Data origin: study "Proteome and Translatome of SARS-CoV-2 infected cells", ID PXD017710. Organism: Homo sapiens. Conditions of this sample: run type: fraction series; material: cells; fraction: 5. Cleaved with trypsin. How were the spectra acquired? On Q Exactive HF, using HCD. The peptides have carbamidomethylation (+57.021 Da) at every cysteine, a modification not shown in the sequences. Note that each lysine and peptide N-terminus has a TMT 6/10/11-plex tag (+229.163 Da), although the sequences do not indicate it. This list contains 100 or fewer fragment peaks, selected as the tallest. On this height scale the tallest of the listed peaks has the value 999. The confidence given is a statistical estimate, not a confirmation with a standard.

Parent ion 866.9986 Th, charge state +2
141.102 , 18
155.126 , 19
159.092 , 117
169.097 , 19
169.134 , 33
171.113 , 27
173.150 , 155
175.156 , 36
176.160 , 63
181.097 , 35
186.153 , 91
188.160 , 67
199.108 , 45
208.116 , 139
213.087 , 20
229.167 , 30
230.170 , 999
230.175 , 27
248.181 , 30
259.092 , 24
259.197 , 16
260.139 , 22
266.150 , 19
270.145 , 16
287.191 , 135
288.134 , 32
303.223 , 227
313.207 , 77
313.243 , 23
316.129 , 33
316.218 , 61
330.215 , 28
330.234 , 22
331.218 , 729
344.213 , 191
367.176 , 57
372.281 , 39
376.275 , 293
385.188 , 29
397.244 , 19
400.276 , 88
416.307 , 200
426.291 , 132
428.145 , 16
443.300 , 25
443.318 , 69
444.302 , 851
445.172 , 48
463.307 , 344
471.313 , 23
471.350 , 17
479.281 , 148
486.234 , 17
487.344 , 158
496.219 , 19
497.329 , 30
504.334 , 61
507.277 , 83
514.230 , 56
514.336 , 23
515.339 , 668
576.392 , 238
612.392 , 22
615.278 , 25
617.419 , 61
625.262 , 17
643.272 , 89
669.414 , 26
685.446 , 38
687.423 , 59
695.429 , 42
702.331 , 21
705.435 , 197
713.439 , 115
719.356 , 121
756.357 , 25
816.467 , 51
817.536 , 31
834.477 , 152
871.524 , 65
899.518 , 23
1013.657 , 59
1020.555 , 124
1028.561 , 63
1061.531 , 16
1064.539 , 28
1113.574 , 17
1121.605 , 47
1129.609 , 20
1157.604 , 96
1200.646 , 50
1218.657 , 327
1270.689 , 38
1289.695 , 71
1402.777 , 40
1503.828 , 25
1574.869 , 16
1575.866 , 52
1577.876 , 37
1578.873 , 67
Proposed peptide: TLAPTWEELSK
ID confidence: high
Competing matches: none in contention
Mods: only the fixed ones
Precursor mass error: +0.8 ppm
Bonds covered: 10 of 10
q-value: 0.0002
Source protein: Thioredoxin domain-containing protein 5 (TXNDC5, Q8NBS9)
Measured neutral mass: 1731.983 Da
Order not shown by the fragments: none
Labelled peaks: internal AP-28 at 141.102, imm. W at 159.092, internal AP at 169.097, internal PT-28 at 171.113, internal PT-18 at 181.097, internal PT at 199.108, cleaved tag at 230.170, internal EE at 259.092, internal TW-28 at 260.139, internal APT at 270.145, internal TW at 288.134, a1 at 303.223, internal WE at 316.129, b1 at 331.218, internal PTW-18 at 367.176, y1 at 376.275, internal PTW at 385.188, a2 at 416.307, b2-18 at 426.291, b2 at 444.302, internal WEE at 445.172, y2 at 463.307, a3 at 487.344, b3-18 at 497.329, internal PTWE at 514.230, b3 at 515.339, y3 at 576.392, b4 at 612.392, internal PTWEE at 643.272, a5 at 685.446, y4-18 at 687.423, b5-18 at 695.429, y4 at 705.435, b5 at 713.439, internal PTWEEL at 756.357, y5-18 at 816.467, y5 at 834.477, a6 at 871.524, b6 at 899.518, y6 at 1020.555, b7 at 1028.561, y7 at 1121.605, a8 at 1129.609, b8 at 1157.604, y8-18 at 1200.646, y8 at 1218.657, b9 at 1270.689, y9 at 1289.695, y10 at 1402.777